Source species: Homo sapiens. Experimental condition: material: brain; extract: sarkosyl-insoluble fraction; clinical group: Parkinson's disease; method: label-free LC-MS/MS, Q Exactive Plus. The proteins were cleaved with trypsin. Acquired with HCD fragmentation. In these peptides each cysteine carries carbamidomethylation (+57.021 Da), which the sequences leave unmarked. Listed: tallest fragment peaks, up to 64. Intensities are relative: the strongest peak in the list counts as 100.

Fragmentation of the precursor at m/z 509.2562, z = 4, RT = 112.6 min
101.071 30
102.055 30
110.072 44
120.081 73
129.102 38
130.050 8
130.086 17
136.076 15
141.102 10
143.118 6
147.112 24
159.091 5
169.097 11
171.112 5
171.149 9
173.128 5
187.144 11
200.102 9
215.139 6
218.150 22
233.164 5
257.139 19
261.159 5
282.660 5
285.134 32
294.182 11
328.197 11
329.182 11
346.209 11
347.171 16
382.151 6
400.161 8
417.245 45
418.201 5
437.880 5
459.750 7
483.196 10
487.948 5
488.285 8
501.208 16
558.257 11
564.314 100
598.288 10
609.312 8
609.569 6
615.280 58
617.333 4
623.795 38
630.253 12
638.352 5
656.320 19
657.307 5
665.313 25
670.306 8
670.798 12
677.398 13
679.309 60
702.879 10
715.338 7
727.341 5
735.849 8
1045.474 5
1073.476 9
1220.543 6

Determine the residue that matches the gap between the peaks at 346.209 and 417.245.
Taking the difference yields 71.036, in agreement with alanine (A), residue mass 71.037.

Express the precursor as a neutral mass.
Result 2032.996 Da; calc: (m/z − 1.00728) × 4.

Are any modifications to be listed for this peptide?
No modifications to list.

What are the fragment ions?
147.11  y1
218.15  y2
346.21  y3
417.25  y4
564.31  y5
282.66  y5²⁺
677.40  y6
702.88  y12²⁺
285.13  b2
400.16  b3
501.21  b4
630.25  b5
558.26  b9²⁺
615.28  b10²⁺
679.31  b11²⁺
735.85  b12²⁺
129.10  y1-H2O
130.09  y1-NH3
328.20  y3-H2O
329.18  y3-NH3
382.15  b3-H2O
483.20  b4-H2O
670.31  b11-H2O²⁺
670.80  b11-NH3²⁺
727.34  b12-NH3²⁺
257.14  a2
200.10  internal-AQ
233.16  internal-LF-CO
261.16  internal-LF
347.17  internal-FAQ
101.07  immonium Q
102.06  immonium E
110.07  immonium H
120.08  immonium F

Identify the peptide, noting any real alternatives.
HFDTEETRVNQLFAQAK
Match confidence: secure
Lower-ranked matches: none close

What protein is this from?
Protein GUCD1 (GUCD1, Q96NT3), residues 104 to 120.

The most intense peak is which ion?
For m/z 564.314, the assignment is y5: the last 5 residues (FAQAK), charge 1+.